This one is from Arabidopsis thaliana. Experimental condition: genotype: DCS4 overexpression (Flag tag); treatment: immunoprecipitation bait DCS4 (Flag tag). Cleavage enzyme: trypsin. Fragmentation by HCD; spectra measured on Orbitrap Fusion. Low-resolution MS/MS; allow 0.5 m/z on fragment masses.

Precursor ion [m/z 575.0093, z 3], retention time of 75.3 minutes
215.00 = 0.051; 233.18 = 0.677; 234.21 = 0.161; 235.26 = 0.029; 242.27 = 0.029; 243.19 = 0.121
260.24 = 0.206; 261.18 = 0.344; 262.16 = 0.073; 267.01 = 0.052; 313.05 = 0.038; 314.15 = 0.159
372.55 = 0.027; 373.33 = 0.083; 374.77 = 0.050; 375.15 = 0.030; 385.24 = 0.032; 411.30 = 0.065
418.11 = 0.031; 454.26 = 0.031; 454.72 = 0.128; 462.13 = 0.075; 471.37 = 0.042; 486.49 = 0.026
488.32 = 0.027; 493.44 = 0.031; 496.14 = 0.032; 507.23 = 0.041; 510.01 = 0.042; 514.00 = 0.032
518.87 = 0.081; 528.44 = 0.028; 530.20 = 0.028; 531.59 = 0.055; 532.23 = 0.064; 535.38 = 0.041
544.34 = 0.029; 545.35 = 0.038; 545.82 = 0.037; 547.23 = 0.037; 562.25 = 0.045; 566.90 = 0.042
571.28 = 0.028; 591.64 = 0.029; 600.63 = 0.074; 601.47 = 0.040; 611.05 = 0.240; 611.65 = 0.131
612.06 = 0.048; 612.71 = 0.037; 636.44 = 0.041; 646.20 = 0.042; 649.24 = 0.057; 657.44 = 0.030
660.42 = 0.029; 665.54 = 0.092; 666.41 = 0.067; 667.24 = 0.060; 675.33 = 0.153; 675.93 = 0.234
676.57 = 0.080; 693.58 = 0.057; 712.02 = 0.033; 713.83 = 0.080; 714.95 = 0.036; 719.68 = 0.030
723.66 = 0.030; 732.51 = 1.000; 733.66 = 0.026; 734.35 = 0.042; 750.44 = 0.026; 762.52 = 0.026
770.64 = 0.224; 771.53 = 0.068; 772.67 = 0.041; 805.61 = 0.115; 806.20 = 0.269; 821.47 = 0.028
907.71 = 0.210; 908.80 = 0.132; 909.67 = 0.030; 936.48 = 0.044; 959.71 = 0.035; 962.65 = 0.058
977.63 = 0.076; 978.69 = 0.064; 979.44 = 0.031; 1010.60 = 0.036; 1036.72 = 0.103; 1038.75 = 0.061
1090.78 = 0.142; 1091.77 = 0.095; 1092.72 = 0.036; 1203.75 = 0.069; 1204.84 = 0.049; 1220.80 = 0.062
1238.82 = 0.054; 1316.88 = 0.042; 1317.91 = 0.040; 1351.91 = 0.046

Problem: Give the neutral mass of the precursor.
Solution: Subtract 1.00728 from the m/z and multiply the result by 3: 1722.006 Da.

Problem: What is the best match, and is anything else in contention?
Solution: LFLEALEHGLGGIILK
Probability correct: 0.99

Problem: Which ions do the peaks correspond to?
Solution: a2 = 233.18 | b2 = 261.18 | y12^2 = 611.05 | y8 = 770.64 | y9 = 907.71 | y2 = 260.24 | y9 iso1 = 908.80 | y9^2 = 454.72 | b2-H2O or y2-NH3 = 243.19 | y15^2 = 805.61 | y10 = 1036.72 | y3 = 373.33 | y10^2 = 518.87 | y6 = 600.63 | y8 iso1 = 771.53 | y12 = 1220.80 | b9 = 1010.60 | y2-H2O = 242.27 | y4 = 486.49

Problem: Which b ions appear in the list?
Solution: b2 and b9.